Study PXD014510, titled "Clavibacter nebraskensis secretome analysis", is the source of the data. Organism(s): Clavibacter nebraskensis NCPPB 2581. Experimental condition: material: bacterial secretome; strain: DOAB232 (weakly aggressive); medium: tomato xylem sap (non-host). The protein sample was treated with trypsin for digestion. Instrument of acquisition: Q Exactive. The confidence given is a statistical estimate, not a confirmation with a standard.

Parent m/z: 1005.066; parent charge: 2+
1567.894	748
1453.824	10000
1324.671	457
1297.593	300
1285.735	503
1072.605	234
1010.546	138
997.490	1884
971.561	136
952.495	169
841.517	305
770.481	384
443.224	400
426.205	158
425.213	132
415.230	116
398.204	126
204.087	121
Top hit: SNAGIIPATITEAGPIGLVSK
Match confidence: 0.90
Chemical formula: C89H153N23O29
Share of listed intensity explained: 73%
Bonds covered: 5 of 20
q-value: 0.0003
Source protein: Succinate--CoA ligase [ADP-forming] subunit alpha (sucD, A0AAI9ELE5)
Species: Clavibacter nebraskensis
Observed mass: 2008.117 Da
Order not fixed by the main ion series: S1-I5, P7-A8, T9-E12, G14-K21
Fragment assignments:
415.230  a5
425.213  b5-H2O
443.224  b5
770.481  y8
841.517  y9
1285.735  y13
1453.824  y15